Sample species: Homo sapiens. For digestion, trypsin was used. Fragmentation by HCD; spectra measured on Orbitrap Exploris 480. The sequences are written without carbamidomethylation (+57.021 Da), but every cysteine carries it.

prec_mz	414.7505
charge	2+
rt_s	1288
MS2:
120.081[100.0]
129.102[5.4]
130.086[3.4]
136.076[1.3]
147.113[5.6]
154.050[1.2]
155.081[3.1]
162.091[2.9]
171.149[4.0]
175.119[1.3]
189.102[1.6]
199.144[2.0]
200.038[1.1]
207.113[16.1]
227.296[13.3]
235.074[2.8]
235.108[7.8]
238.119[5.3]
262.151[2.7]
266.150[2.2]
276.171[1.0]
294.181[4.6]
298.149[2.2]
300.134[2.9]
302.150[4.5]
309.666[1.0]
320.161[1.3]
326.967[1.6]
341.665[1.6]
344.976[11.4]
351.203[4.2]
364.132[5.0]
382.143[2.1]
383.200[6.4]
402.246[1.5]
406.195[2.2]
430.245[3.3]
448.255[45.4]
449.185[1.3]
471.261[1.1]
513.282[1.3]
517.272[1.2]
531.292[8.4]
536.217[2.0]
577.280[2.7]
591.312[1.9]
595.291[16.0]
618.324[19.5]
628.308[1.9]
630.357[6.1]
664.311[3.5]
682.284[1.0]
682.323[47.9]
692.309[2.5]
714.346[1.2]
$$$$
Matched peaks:
175.119	y1
402.246	y3
517.272	y4
630.357	y5
199.144	b2
171.149	a2
Candidate sequences:
- VVIDVQR [90%]
Formula: C36H65N11O11
Precursor error: -0.1 ppm
Explained intensity: 4%
Observed mass: 827.486 Da